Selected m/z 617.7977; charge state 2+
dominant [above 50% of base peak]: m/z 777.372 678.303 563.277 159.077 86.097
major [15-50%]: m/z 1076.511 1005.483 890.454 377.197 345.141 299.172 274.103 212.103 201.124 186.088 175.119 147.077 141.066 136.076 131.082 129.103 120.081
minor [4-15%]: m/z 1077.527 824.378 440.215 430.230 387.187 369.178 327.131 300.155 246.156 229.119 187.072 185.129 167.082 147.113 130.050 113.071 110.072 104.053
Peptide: ASADLVDWMAR
Probability correct: 99%
Also possible: -
Modified residues: none
Bonds covered: 9 of 10
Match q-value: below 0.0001
Source protein: Carbamoyl phosphate synthase small chain (carA, A1B413)
Protein positions: 96-106
Organism: Paracoccus denitrificans
Observed mass: 1233.581 Da
Order taken from the database: A1-S2
Identified fragments:
m/z 86.097: imm(L/I)
m/z 104.053: imm(M)
m/z 131.082: a2
m/z 141.066: b2-H2O
m/z 159.077: b2
m/z 175.119: y1
m/z 187.072: int. AD
m/z 201.124: int. DL-CO
m/z 212.103: b3-H2O
m/z 229.119: int. DL
m/z 246.156: y2
m/z 274.103: int. SAD
m/z 300.155: int. ADL
m/z 327.131: b4-H2O
m/z 345.141: b4
m/z 377.197: y3
m/z 387.187: int. SADL
m/z 440.215: b5-H2O
m/z 563.277: y4
m/z 678.303: y5
m/z 777.372: y6
m/z 890.454: y7
m/z 1005.483: y8
m/z 1076.511: y9

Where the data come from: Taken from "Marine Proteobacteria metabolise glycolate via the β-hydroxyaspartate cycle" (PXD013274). The sample analysed here came from Paracoccus denitrificans PD1222. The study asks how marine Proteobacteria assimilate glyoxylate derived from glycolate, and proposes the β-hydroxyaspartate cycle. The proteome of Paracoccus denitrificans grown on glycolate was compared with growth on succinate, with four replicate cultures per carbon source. Experimental condition: strain: PD1222; material: cells; time: mid-exponential phase; extract: SDS lysate, tryptic peptides (SP3). Peptides were produced with trypsin as the protease. Acquisition was done on Q Exactive.